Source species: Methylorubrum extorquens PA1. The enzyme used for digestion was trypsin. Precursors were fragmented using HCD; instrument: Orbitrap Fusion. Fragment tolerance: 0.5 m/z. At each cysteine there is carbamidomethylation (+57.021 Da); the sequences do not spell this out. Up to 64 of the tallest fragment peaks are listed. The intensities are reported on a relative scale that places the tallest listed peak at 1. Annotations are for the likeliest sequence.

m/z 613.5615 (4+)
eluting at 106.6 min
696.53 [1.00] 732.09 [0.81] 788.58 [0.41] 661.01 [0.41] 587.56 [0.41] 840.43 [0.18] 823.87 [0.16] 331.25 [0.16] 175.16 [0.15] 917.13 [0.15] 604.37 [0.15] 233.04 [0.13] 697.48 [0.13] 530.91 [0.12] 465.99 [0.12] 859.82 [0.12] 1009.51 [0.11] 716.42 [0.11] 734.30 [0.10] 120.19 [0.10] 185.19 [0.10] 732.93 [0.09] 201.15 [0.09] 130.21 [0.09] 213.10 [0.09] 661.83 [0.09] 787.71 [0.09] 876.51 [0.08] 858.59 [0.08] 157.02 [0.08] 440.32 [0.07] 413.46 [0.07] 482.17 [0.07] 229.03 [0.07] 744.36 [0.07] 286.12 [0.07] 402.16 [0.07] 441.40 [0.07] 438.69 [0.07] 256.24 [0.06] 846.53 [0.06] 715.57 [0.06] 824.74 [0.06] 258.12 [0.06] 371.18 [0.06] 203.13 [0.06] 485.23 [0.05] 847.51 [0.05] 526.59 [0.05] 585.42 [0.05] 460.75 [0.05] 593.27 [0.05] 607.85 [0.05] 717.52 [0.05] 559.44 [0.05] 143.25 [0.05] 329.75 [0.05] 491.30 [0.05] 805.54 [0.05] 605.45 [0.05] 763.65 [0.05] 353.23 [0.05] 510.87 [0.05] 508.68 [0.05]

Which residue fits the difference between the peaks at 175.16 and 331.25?
With a residue mass of 156.10, arginine (R) matches the gap of 156.09.

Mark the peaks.
immonium F 120.19, y1 175.16, b2-H2O 185.19, b2 203.13, b3-H2O 286.12, y2 331.25, b11²⁺ or y9²⁺ 530.91, y10²⁺ 587.56, y11²⁺ 661.01, y12²⁺ or b14²⁺ 696.53, b7-H2O 716.42, b7-H2O 13C 717.52, y13²⁺ 732.09, b7 734.30, y14²⁺ 788.58, b8 805.54, y15²⁺ 823.87, y16²⁺ 859.82, b9 876.51, y17²⁺ 917.13, y19²⁺ 1009.51

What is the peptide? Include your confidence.
1. TTTMALDAALAAFIEEATSPDRR (very high)